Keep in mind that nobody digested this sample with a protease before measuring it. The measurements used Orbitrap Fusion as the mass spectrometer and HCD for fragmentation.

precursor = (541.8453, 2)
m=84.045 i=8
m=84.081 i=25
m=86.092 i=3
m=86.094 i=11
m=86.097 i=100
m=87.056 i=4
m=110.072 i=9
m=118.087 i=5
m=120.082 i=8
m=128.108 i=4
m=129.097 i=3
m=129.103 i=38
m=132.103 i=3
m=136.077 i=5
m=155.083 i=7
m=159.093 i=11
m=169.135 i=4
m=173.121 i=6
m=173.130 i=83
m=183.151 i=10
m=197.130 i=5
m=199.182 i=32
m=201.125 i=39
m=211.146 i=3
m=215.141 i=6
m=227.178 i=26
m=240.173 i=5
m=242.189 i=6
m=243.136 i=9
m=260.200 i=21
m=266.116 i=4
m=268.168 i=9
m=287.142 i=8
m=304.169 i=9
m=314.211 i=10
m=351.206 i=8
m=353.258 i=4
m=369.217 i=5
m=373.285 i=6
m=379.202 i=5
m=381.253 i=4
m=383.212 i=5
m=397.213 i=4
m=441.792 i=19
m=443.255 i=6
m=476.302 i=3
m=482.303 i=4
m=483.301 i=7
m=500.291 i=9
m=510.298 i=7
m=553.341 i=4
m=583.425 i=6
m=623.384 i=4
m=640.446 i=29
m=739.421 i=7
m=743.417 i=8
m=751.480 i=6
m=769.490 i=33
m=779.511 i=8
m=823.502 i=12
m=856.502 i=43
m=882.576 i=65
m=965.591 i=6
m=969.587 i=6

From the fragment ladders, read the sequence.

Precursor at m/z 541.8453 and 2+, hence neutral mass 1081.676 Da.

y series from the C-terminal end, starting value H2O + H+ (19.018):
y1 132.103: +113.085 = L/I
y2 260.200: +128.097 = K
y3 373.285: +113.085 = L/I
y5 583.425: +210.140 = a gap that could be L/I + P
y6 640.446: +57.021 = G
y7 769.490: +129.044 = E
y8 882.576: +113.086 = L/I
Remainder from the last y ion to MH+: 200.11 = a gap that could be L/I + S, or T + V

Series: b; read from: N-terminus; start: a proton (1.007):
b2 201.125: +200.118 = a gap that could be L/I + S, or T + V
b3 314.211: +113.086 = L/I
b4 443.255: +129.044 = E
b? 823.502: +380.247 = a stretch that the mass alone does not identify
What remains between the final b ion and the whole peptide (MH+, less water)? 241.17 = a gap that could be K + L/I

Result: {200.118}LEG{210.140}LKL, incomplete where a mass is shown. L is written for L/I.

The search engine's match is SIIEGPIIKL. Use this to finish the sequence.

- SI: calculated 200.116, observed 200.118
- PI: calculated 210.137, observed 210.140
Peptide mass: 1081.675 Da (calculated).

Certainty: near certain
Peaks accounted for:
mz,ion
86.10,imm(L/I)
173.13,a2
882.58,y8
201.13,b2
769.49,y7
199.18,internal II-CO
640.45,y6
227.18,internal II
84.08,imm(K-NH3)
260.20,y2
441.79,y8²⁺
823.50,b8
314.21,b3
183.15,internal PI-CO
268.17,internal GPI
243.14,internal IE
84.05,imm(E-H2O)
155.08,internal GP
583.43,y5
373.29,y3
443.26,b4
751.48,y7-H2O
242.19,y2-H2O
215.14,internal IE-CO
397.21,internal IEGP
381.25,internal GPII
132.10,y1
476.30,b9²⁺
211.15,internal PI